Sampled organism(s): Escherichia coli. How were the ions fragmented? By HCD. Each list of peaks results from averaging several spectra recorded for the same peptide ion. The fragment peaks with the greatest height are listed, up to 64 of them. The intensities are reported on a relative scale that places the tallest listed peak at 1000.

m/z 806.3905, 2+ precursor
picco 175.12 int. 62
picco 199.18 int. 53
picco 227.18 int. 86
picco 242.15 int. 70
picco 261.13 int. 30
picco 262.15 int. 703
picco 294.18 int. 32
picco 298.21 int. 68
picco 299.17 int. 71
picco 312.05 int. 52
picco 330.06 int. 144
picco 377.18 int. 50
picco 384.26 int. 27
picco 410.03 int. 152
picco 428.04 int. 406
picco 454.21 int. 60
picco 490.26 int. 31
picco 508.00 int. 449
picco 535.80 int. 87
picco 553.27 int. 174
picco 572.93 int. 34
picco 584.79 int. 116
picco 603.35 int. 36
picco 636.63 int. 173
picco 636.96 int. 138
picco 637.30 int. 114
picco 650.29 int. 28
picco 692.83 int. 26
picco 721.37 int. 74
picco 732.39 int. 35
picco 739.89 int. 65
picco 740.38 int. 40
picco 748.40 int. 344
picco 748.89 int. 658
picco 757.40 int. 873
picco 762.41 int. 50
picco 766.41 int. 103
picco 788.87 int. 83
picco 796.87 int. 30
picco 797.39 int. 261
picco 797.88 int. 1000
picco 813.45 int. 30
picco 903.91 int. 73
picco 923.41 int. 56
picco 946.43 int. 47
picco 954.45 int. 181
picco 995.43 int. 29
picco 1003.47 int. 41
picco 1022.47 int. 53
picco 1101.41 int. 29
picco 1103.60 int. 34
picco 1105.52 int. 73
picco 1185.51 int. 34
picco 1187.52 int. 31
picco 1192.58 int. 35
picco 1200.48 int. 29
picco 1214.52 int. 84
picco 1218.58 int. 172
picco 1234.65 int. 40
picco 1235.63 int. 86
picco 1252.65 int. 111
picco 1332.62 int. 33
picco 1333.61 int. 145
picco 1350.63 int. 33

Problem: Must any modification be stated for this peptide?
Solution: Yes, the peptide carries phosphorylation on S7.

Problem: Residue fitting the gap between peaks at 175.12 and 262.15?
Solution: A gap of 87.03 fits serine (S), residue mass 87.03.

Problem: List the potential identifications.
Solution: QVTDLRS[Phospho]ELLDSR, probability 98%

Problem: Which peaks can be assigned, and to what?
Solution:
175.12: y1+
199.18: internal LL-CO
227.18: internal LL
262.15: y2+
377.18: y3+
490.26: y4+
535.80: y9-H3PO4++
584.79: y9++
603.35: y5+
692.83: y11++
732.39: y6+
757.40: parent-H3PO4++
797.39: parent-H2O++
797.88: parent-NH3++
1218.58: b10-NH3+
1252.65: b11-H3PO4+
1332.62: b11-H2O+
1333.61: b11-NH3+
1350.63: b11+

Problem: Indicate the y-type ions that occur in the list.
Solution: y1, y2, y3, y4, y5, y6, y9 and y11.